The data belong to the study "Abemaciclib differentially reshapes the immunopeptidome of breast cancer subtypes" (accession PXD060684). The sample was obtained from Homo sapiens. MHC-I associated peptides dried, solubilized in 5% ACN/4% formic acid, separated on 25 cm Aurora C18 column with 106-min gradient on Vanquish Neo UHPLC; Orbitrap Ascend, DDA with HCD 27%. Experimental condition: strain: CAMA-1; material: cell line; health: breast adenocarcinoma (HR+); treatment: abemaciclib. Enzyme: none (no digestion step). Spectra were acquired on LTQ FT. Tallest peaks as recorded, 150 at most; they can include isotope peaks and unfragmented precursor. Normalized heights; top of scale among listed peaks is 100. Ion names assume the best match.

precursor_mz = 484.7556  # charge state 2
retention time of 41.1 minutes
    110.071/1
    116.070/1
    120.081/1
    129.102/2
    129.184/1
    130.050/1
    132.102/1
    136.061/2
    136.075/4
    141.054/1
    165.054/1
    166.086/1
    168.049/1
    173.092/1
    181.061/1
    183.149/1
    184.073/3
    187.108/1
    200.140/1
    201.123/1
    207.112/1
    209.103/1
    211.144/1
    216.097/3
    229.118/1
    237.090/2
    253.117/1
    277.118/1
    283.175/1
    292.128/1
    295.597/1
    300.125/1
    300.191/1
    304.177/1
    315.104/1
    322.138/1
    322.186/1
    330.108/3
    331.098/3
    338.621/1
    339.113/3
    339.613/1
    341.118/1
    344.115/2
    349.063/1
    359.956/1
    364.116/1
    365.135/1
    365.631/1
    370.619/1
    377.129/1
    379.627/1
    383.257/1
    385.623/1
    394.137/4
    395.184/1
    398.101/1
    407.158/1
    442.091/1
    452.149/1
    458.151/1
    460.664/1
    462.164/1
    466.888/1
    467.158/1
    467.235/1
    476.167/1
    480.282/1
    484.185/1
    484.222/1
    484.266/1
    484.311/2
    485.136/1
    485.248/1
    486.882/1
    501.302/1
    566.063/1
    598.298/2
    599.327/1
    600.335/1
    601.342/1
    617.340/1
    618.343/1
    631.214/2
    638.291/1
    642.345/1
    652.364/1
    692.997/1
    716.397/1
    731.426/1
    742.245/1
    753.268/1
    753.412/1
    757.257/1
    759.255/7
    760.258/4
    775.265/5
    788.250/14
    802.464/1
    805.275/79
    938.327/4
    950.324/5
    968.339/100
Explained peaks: imm. F (120.081), y(1) (166.086), b(2) (216.097), y(2) (253.117), y(4) (480.282), y(6) (652.364), b(7) (716.397), y(7) (753.412)
Proposed peptide: SQTTAKVSF - moderate